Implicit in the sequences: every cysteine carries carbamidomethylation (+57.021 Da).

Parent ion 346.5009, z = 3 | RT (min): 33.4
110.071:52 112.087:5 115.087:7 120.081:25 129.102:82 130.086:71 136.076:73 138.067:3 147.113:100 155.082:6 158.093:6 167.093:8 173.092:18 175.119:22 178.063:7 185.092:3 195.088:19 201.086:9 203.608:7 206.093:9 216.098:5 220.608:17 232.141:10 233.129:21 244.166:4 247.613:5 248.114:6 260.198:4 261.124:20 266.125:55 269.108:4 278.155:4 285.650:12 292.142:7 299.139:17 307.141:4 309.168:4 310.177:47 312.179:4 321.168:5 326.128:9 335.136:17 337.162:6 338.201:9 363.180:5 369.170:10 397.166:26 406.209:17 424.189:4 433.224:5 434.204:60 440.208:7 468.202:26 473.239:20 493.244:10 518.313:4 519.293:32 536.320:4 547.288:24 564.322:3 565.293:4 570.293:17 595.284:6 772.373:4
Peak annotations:
* 147.113 = y1
* 310.177 = y2
* 473.239 = y3
* 570.293 = y4
* 285.650 = y4^2
* 321.168 = y5^2
* 772.373 = y6
* 266.125 = b3
* 397.166 = b4
* 468.202 = b5
* 129.102 = y1-H2O
* 130.086 = y1-NH3
* 248.114 = b3-H2O
* 369.170 = a4
* 440.208 = a5
* 167.093 = internal-GH-CO
* 195.088 = internal-GH
* 233.129 = internal-PY-CO
* 261.124 = internal-PY
* 269.108 = internal-HM
* 326.128 = internal-GHM
* 424.189 = internal-PYY
* 110.071 = immonium H
* 136.076 = immonium Y
Proposed peptide: AGHMAPYYK
Conf.: high
PTMs: none | Chemical formula: C48H68N12O12S | Calculated monoisotopic mass: 1036.4800 Da | Cleavages seen: 6 of 8 | Protein's organism: Bombyx mori | Precursor neutral mass: 1036.481 Da | Residues the ladder does not order: A1-H3

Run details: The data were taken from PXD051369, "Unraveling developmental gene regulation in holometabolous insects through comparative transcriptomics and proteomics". The biological material was derived from Bombyx mori. Experimental condition: material: whole animal; time: egg, freshly laid (white); stage: egg. The digesting enzyme was trypsin. Acquired on Orbitrap Exploris 480 with HCD.